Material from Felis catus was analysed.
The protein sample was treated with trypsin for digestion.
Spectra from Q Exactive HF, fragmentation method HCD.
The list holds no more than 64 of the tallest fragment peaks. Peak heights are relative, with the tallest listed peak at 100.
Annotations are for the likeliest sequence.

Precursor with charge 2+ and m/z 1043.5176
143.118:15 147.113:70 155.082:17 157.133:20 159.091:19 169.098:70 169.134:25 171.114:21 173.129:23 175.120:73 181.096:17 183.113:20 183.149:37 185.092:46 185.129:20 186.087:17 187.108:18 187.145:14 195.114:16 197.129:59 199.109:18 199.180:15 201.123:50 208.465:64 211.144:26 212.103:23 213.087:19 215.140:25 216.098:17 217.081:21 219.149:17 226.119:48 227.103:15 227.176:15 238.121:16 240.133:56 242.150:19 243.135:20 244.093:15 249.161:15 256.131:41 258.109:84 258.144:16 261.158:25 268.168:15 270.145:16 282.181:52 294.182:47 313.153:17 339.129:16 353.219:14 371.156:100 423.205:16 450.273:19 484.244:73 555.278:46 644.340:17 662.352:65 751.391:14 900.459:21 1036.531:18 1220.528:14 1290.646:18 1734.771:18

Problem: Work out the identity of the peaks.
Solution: b4 371.156, int. AAD 258.109, b5 484.244, y1 147.113, y6 662.352, y2 294.182, b6 555.278, b2 185.092, b3 256.131, y4 450.273, y6-H2O 644.340, b3-H2O 238.121

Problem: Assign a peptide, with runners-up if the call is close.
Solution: (ac)-AAADLAQIADVDIDPDGVFK
Confidence in the match: almost certain